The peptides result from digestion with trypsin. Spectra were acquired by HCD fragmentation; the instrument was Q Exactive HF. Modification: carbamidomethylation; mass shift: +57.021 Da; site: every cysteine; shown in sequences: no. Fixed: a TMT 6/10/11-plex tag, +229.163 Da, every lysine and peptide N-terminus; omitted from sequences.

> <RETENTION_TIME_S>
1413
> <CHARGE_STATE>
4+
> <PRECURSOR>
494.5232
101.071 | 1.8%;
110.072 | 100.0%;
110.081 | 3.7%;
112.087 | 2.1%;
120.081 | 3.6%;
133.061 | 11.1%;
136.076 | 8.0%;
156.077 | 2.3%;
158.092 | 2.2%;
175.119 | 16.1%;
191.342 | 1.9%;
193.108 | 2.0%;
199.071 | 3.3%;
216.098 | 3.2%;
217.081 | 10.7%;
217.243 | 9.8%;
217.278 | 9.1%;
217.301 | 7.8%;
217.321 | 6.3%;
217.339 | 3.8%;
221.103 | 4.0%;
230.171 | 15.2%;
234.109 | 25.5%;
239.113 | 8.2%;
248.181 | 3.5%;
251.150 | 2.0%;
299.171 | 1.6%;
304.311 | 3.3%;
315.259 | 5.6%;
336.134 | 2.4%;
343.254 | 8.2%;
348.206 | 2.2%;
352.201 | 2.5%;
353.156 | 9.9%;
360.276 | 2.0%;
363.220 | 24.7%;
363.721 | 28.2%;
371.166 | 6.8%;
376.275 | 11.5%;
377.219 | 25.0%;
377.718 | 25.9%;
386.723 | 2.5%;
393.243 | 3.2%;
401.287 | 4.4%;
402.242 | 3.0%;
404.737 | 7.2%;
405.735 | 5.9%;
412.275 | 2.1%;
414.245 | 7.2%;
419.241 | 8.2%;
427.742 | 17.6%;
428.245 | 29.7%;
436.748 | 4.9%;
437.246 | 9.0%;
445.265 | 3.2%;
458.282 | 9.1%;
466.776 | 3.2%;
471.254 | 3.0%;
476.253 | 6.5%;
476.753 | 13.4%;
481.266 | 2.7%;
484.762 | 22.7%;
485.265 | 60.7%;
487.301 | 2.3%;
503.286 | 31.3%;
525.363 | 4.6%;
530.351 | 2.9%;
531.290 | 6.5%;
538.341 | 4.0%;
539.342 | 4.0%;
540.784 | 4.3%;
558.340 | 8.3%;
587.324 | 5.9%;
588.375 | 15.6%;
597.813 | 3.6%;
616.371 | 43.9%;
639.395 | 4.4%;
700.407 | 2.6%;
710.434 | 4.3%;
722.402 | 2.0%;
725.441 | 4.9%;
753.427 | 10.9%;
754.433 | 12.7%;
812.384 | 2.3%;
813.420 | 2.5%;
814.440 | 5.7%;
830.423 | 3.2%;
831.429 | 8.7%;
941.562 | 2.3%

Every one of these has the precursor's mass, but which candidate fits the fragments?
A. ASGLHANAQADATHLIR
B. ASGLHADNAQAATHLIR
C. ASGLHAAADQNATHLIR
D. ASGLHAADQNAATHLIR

D (ASGLHAADQNAATHLIR). b and y ions that find a matching peak: 8 for A, 9 for B, 9 for C and 13 for D.

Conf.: very strong
Labelled peaks: 110.07 is immonium H, 503.29 is y9-H2O^2+, 175.12 is y1, 230.17 is intact tag, 476.75 is b8^2+, 558.34 is b4, 419.24 is b7^2+, 639.40 is y5, 401.29 is y3, 540.78 is b9^2+, 710.43 is y6, 538.34 is y4, 597.81 is b10^2+, 445.27 is b3, 530.35 is a4, 352.20 is internal-THL, 348.21 is b5^2+, 158.09 is y1-NH3, 112.09 is immonium R-NH3, 101.07 is immonium Q, 299.17 is y8^3+